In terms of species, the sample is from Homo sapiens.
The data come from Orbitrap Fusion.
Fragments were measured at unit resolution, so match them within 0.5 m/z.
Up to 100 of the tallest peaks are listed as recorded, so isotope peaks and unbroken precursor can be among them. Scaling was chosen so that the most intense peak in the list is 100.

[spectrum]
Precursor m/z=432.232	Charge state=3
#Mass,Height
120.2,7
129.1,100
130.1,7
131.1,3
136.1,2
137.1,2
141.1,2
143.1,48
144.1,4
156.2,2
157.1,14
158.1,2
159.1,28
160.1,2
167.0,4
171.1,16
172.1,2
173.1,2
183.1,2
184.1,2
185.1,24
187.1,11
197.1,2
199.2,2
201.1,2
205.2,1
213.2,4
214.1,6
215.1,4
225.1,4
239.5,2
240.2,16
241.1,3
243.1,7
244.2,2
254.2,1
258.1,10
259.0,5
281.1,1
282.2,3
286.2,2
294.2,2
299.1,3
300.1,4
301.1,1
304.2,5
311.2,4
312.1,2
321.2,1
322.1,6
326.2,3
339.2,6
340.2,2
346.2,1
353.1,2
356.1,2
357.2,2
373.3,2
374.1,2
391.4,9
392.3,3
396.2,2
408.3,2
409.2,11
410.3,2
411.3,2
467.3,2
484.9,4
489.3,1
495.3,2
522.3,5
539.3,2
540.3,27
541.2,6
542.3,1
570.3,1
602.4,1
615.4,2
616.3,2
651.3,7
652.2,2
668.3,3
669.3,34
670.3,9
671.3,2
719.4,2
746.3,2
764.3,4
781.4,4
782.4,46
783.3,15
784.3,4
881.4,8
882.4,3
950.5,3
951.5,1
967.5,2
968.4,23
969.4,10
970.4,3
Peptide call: GVGISVLEMSHR(+10)
Probability: 0.99
PTMs: a heavy SILAC label on R12
Calculated mass: 1293.6739 Da
From protein: Phosphoserine aminotransferase (PSAT1, Q9Y617)
Annotated peaks: a2 (129.1), b2 (157.1), y1 (185.1), b3 (214.1), y2 (322.1), y3 (409.2), y3 M+1 (410.3), y8^2 (484.9), b6-H2O (495.3), y4-H2O (522.3), y4 (540.3), y5-H2O (651.3), y5 (669.3), y5 M+1 (670.3), y6-H2O (764.3), y6 (782.4), y6 M+1 (783.3), y7 (881.4), y7 M+1 (882.4), y8-H2O (950.5), y8-H2O M+1 (951.5), y8 (968.4), y8 M+1 (969.4)